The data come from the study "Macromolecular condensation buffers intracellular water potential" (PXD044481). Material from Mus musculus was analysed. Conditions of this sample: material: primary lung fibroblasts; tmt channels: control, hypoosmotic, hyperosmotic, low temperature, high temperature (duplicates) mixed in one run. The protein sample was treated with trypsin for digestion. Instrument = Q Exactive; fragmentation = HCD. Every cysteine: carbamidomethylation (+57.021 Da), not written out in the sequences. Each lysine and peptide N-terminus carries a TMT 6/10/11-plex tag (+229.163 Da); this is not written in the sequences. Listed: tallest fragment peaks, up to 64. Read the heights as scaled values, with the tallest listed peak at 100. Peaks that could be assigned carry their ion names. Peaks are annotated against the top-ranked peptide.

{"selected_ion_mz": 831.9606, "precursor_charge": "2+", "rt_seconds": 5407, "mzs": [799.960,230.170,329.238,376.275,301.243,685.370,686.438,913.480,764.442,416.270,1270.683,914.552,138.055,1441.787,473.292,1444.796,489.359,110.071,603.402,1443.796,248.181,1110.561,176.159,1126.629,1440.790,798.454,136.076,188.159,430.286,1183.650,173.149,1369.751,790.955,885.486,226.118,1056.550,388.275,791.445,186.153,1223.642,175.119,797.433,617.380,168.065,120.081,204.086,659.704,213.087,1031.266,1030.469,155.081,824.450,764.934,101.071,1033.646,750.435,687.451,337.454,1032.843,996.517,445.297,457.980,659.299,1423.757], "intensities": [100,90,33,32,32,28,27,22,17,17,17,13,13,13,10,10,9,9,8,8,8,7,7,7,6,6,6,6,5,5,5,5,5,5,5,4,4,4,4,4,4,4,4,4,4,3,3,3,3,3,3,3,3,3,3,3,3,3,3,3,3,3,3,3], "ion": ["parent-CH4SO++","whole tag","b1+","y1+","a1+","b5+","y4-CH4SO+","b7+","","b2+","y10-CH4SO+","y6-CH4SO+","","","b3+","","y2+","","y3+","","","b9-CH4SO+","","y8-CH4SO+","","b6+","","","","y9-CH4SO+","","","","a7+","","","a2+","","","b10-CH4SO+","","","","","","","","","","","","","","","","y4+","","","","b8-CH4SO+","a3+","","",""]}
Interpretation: VSGPDLDM[Oxidation]NLK (0.99)
Calculated monoisotopic mass: 1661.9064 Da
Matched intensity: 70%
Bonds covered: 9 of 10
Protein match: AHNAK nucleoprotein (Ahnak, E9Q616)
Order not fixed by the main ion series: P4-D5